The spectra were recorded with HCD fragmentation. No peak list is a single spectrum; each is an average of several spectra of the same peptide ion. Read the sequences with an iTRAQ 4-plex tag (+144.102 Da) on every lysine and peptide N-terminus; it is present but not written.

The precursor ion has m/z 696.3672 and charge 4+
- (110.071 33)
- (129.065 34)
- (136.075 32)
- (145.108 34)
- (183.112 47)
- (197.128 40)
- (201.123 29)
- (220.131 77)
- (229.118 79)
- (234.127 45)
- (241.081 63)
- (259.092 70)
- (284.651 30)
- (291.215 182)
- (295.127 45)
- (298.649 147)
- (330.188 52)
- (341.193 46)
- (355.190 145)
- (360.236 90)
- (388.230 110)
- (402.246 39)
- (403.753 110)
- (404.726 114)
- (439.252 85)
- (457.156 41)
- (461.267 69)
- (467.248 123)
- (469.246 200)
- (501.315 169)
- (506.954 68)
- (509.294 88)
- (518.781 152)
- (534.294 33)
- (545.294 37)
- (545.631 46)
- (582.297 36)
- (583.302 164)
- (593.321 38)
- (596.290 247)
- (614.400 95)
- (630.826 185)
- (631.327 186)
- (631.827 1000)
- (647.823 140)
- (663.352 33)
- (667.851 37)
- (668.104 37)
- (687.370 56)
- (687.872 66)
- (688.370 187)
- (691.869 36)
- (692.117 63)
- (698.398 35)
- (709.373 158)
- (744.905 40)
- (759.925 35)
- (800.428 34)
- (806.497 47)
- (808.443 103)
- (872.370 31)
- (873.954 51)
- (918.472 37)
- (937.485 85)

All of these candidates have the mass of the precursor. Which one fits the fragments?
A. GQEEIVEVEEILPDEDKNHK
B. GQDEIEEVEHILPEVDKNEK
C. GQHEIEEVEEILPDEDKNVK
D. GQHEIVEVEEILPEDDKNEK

Option D. Matches among the b and y ions: 3 for A, 7 for B, 8 for C and 22 for D.

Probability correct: 99%
Peak labels: immonium H (110.071), whole tag (145.108), internal VE-CO (201.123), internal VE (229.118), b3++ (234.127), internal EE-H2O (241.081), internal EE (259.092), y1 (291.215), b4++ (298.649), b2 (330.188), b5++ (355.190), internal DK-CO (360.236), internal DK (388.230), y2-H2O (402.246), y4++ (403.753), b6++ (404.726), a3 (439.252), internal PEDD (457.156), y5++ (461.267), b3 (467.248), b7++ (469.246), b8++ (518.781), b9++ (583.302), b4 (596.290), y8++ (631.827), b10++ (647.823), y9++ (688.370), precursor-H2O++++ (691.869), precursor-H2O++++ M+1 (692.117), b5 (709.373), y10++ (744.905), b13-H2O++ (800.428), y4 (806.497), b6 (808.443), b14++ (873.954), b7 (937.485)